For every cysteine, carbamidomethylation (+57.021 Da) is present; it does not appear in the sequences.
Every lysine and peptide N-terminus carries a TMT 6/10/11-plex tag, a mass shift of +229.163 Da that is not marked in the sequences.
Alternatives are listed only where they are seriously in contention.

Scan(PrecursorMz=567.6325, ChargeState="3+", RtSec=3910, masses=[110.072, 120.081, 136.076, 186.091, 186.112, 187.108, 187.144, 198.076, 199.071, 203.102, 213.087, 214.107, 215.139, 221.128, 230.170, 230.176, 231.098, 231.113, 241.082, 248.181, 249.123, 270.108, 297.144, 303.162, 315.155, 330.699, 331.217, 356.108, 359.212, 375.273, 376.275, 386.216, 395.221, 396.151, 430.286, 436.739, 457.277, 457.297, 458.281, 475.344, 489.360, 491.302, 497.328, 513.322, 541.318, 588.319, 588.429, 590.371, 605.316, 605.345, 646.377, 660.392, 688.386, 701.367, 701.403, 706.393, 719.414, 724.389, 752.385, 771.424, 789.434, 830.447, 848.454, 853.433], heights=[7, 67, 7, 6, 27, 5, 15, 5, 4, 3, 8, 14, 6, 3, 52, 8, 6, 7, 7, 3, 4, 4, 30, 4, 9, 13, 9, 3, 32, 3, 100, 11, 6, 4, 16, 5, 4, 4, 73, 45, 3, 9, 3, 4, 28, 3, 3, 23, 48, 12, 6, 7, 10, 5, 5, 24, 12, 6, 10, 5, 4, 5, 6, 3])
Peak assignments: 376.275 [y1], 475.344 [y2], 590.371 [y3], 719.414 [y4], 848.454 [y5], 359.212 [b1], 458.281 [b2], 605.316 [b3], 752.385 [b4], 853.433 [b5], 701.403 [y4-H2O], 830.447 [y5-H2O], 541.318 [b3-CH4SO], 688.386 [b4-CH4SO], 789.434 [b5-CH4SO], 331.217 [a1], 430.286 [a2], 724.389 [a4], 203.102 [internal TE-CO], 213.087 [internal TE-H2O], 221.128 [internal FT-CO], 231.098 [internal TE], 231.113 [internal FT-H2O], 249.123 [internal FT], 120.081 [imm F], 230.170 [intact tag]
Match: EVM[+15.9949]FTEEDVK 99%
Modified residues: oxidation on M3; Molecular formula: C69[13C]8H123N13[15N]2O25S; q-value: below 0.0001; Order taken from the database: none

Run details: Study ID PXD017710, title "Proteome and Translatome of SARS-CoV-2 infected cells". Species of origin: Homo sapiens. Sample details: run type: fraction series; material: cells; fraction: 2. The proteins underwent trypsin digestion. Mass spectrometer: Q Exactive HF. Fragmentation method: HCD.